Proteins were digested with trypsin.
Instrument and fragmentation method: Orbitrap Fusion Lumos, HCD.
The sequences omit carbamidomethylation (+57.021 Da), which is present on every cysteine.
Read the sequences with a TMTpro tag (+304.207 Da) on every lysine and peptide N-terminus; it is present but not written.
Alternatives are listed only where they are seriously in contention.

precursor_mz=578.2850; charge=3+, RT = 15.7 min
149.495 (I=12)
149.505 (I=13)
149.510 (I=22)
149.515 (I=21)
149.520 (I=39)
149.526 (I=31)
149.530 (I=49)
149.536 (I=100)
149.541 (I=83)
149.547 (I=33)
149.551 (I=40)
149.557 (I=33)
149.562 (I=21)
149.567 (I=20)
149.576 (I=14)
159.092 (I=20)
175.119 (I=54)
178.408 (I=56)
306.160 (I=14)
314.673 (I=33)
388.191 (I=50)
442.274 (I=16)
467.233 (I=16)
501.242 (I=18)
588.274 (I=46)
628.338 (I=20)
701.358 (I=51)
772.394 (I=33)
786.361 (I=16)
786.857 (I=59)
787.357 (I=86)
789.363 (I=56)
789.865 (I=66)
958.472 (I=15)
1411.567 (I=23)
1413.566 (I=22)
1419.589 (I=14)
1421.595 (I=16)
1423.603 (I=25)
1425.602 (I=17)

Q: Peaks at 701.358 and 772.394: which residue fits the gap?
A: That is a gap of 71.036, so it matches alanine (A) (residue mass 71.037).

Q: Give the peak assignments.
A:
175.12 y1
501.24 y4
588.27 y5
701.36 y6
772.39 y7
958.47 y8
442.27 b1
628.34 b3
314.67 b3(2+)
388.19 b4(2+)
159.09 immonium W

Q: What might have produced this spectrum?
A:
- HGEM(+15.99)WAISPNDR | 0.99

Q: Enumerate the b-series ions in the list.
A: b1, b3 and b4.

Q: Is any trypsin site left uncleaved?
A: Count: 0.

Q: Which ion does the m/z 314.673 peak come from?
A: The peak at m/z 314.673 belongs to b3(2+), i.e. the first 3 residues (HGE), charge 2+.